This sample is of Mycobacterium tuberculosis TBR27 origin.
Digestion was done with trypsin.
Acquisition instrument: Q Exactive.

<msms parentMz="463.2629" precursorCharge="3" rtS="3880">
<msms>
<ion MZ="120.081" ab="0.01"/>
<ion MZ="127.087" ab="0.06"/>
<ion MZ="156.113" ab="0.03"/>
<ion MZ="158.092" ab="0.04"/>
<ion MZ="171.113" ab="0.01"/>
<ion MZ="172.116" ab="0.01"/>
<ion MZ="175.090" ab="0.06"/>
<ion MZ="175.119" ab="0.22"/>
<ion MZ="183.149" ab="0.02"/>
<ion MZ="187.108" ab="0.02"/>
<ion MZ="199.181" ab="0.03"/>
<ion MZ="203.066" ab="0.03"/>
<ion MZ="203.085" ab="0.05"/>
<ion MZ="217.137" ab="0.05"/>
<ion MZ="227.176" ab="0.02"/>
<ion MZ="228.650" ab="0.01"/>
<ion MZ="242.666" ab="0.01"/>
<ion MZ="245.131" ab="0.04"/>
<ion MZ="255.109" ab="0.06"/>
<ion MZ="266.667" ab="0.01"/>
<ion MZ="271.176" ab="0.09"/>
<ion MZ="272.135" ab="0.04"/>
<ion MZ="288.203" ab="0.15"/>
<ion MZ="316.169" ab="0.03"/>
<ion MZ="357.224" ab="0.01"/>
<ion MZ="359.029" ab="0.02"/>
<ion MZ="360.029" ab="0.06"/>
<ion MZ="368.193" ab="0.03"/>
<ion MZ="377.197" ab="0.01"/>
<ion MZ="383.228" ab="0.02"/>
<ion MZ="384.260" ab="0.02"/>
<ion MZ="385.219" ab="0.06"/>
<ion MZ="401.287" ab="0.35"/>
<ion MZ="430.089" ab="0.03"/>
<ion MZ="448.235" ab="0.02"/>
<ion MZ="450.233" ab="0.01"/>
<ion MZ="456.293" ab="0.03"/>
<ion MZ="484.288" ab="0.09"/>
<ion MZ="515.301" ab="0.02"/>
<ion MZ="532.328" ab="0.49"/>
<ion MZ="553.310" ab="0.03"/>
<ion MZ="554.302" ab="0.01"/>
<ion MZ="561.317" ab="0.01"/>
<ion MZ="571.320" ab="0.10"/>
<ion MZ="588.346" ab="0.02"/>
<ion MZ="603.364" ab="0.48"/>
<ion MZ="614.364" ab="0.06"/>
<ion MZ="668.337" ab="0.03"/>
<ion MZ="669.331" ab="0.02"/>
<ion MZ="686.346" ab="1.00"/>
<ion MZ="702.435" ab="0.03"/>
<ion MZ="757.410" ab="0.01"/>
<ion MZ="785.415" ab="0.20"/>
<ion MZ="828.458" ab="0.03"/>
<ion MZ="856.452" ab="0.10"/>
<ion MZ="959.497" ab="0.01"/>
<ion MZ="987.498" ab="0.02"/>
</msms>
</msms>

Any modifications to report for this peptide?
None to report.

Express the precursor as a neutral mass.
It comes to 1386.767 Da, via (m/z − 1.00728) × 3.

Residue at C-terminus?
R (arginine).

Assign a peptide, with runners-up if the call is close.
1) DRIVSDVAMILR	0.99

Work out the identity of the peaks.
158.092 y1-NH3+
171.113 internal-VA
175.090 internal-AM-CO
175.119 y1+
187.108 internal-VS
199.181 internal-IL-CO
203.066 internal-SD
203.085 internal-AM
217.137 internal-MI-CO
227.176 internal-IL
245.131 internal-MI
255.109 b2-NH3+
266.667 y4++
271.176 y2-NH3+
272.135 b2+
288.203 y2+
316.169 internal-AMI
357.224 a3+
368.193 b3-NH3+
384.260 y3-NH3+
385.219 b3+
401.287 y3+
456.293 a4+
484.288 b4+
515.301 y4-NH3+
532.328 y4+
553.310 b5-H2O+
571.320 b5+
603.364 y5+
668.337 b6-H2O+
669.331 b6-H2O+ 13C
686.346 b6+
702.435 y6+
757.410 a7+
785.415 b7+
828.458 a8+
856.452 b8+
959.497 a9+
987.498 b9+

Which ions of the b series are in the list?
b2, b3, b4, b5, b6, b7, b8 and b9.

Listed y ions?
y1, y2, y3, y4, y5 and y6.

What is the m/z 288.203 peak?
The ion y2+ gives the peak at m/z 288.203; it corresponds to the last 2 residues (LR), charge 1+.